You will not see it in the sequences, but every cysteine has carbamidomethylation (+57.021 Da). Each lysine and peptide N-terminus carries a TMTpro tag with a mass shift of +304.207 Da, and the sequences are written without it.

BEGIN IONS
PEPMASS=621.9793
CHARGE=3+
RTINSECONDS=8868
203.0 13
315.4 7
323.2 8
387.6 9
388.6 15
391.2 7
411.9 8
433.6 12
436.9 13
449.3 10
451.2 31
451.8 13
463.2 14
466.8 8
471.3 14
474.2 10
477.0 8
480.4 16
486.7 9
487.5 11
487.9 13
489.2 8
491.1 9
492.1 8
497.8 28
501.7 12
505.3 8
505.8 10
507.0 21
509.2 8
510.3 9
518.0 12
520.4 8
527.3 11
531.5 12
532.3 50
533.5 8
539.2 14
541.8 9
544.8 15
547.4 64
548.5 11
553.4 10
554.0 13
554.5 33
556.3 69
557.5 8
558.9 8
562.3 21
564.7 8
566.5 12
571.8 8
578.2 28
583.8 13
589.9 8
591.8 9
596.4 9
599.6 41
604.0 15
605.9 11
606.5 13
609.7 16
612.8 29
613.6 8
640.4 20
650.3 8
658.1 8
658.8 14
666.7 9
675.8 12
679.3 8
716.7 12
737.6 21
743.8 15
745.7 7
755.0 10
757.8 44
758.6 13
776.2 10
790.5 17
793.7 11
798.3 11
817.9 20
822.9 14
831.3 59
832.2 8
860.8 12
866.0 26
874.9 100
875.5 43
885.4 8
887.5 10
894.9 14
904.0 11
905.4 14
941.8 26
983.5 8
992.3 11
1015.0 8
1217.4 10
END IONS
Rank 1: QVPNESFFNFFSP
Certainty: 90%
Mods: only the fixed ones | Chemical formula: C83[13C]7H123N17[15N]2O24 | Calculated monoisotopic mass: 1862.9164 Da | Precursor error: -0.2 ppm | Neutral mass: 1862.916 Da | Order not fixed by the main ion series: Q1-V2, N4-S6, F8-F10
Explained peaks:
y2: 203.0
b3++: 315.4
b6++: 480.4
b2: 532.3
b2 M+1: 533.5
b7++: 554.0
b10++: 757.8
b11++: 831.3
b12++: 874.9
y7: 905.4

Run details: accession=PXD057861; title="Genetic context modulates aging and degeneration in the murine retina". Sample: Mus musculus. Recorded for this sample: material: retina; mixed conditions: nine mouse strains at 4, 12 and 18 months, both sexes, plus pooled carrier channel. Digested with trypsin. Fragmentation was carried out by CID, with Orbitrap Eclipse as the instrument. Fragments were measured at unit resolution, so match them within 0.5 m/z.